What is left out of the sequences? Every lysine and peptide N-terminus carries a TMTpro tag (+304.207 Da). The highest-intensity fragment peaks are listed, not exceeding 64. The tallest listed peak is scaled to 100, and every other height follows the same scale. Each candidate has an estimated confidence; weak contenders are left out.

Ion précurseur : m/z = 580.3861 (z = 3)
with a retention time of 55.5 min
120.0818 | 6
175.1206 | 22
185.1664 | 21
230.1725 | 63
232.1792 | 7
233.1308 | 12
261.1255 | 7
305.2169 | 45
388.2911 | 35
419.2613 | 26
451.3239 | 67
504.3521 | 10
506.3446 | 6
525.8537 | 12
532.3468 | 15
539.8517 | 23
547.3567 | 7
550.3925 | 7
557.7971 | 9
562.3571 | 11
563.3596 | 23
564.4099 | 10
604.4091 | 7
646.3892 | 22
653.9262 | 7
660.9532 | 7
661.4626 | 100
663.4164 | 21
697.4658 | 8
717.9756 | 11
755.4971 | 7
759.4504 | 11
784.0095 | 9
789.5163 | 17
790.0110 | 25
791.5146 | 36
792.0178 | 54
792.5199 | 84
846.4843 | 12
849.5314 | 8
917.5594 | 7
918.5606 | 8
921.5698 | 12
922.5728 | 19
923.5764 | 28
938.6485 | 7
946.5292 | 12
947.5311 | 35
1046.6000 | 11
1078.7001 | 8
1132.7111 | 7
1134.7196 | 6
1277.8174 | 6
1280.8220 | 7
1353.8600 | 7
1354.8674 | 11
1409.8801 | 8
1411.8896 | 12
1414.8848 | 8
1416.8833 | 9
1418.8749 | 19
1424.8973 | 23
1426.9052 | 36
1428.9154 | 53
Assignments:
* 451.3239 = y1
* 564.4099 = y2
* 661.4626 = y3
* 604.4091 = y5²⁺
* 660.9532 = y6²⁺
* 419.2613 = b1
* 532.3468 = b2
* 646.3892 = b3
* 1078.7001 = b4
* 539.8517 = b4²⁺
* 504.3521 = a2
* 305.2169 = cleaved tag
Putative peptide: NLNKPIK - more likely than not; else NINKPLK - less likely
Measured neutral mass: 1738.136 Da

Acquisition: In terms of species, the sample is from Mus musculus. The sample: run type: fraction series; material: neocortex; fraction: basic pH fraction 30. The peptides come from proteins digested with trypsin. Which instrument and fragmentation? Orbitrap Exploris 480 and HCD.